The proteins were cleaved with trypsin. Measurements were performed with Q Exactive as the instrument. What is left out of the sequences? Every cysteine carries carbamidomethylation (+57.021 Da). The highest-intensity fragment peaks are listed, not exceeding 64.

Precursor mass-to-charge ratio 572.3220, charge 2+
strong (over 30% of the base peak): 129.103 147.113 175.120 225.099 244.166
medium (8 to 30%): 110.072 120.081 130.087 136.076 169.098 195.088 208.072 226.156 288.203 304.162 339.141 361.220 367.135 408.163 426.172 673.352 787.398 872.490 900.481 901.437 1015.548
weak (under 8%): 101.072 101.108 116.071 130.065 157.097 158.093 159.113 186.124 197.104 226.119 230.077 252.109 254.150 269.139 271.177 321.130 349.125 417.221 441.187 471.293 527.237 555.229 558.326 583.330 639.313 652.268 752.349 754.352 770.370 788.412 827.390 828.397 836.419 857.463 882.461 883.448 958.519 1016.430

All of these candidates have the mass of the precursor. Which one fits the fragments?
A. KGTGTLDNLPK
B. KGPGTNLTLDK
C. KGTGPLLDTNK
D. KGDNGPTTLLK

It's A: KGTGTLDNLPK. Matched b and y ions per candidate: 10 for A, 4 for B, 5 for C and 4 for D.

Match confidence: 0.99
Peak assignments: 129.10 = y1-18, 244.17 = y2, 147.11 = y1, 226.16 = y2-18, 787.40 = b8, 673.35 = b7, 130.09 = y1-17, 900.48 = b9, 872.49 = a9, 169.10 = b2-17, 1015.55 = y10, 471.29 = y4, 101.11 = a1, 186.12 = b2, 770.37 = b8-17, 882.46 = b9-18, 958.52 = y9, 883.45 = b9-17, 558.33 = b6